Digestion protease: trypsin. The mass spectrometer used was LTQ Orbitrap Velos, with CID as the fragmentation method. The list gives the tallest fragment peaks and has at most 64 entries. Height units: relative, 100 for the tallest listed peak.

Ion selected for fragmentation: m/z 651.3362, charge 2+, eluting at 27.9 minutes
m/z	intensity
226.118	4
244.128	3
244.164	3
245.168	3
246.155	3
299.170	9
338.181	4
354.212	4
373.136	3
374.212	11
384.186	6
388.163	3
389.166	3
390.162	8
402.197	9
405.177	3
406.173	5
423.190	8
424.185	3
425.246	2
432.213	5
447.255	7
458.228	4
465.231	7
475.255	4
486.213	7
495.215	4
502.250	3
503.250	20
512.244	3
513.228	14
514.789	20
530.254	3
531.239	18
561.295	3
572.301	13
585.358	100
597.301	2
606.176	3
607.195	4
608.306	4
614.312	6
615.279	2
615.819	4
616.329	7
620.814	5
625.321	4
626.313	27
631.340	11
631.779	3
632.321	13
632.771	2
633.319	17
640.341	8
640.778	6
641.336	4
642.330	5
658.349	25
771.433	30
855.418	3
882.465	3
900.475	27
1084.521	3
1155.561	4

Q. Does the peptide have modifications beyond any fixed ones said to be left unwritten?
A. Yes, report deamidation on N3.

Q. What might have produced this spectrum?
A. ASN(deam)KEIPNGTAAK
Estimated confidence: 99%

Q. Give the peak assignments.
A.
y5: 447.26
y6: 561.30
y7: 658.35
y8: 771.43
y9: 900.48
y10^2: 514.79
y11^2: 572.30
y12^2: 615.82
b4: 402.20
b5: 531.24
b8: 855.42
b11: 1084.52
b12: 1155.56
y7-H2O: 640.34
y9-H2O: 882.47
b4-H2O: 384.19
b5-H2O: 513.23
b6-H2O: 626.31
p-H2O^2: 642.33
internal N(deam)K: 244.13
internal PNGTAA: 512.24

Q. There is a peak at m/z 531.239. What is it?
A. The signal at m/z 531.239 corresponds to b5, namely the first 5 residues (ASNKE), charge 1+.